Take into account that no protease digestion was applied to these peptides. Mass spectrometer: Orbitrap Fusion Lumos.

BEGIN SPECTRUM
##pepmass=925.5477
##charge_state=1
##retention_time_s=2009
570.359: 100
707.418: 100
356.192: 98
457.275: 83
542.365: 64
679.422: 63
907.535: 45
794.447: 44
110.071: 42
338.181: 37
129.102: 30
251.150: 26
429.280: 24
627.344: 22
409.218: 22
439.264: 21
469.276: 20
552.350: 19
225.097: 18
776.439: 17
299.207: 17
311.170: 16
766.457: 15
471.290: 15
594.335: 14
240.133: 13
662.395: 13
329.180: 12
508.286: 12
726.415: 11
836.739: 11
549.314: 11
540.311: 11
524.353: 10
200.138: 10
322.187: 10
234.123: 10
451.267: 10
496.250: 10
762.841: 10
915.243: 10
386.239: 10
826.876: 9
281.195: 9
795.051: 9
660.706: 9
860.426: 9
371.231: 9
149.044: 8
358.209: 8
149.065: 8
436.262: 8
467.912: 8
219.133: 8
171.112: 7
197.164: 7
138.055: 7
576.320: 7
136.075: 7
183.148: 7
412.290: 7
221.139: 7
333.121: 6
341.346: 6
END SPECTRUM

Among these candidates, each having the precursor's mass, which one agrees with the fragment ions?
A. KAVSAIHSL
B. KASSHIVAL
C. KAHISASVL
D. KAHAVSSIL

The answer is A.

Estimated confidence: 99%
Peak assignments: [(110.071, "imm H"), (171.112, "internal AV"), (200.138, "b2"), (219.133, "y2"), (225.097, "internal HS"), (251.150, "internal IH"), (299.207, "b3"), (322.187, "internal AIH"), (329.180, "internal AVSA"), (338.181, "y3-H2O"), (356.192, "y3"), (371.231, "internal VSAI"), (386.239, "b4"), (409.218, "internal SAIH"), (429.280, "a5"), (439.264, "b5-H2O"), (451.267, "y4-H2O"), (457.275, "b5"), (469.276, "y4"), (540.311, "y5"), (542.365, "a6"), (552.350, "b6-H2O"), (570.359, "b6"), (627.344, "y6"), (679.422, "a7"), (707.418, "b7"), (726.415, "y7"), (766.457, "a8"), (776.439, "b8-H2O"), (794.447, "b8"), (907.535, "parent-H2O")]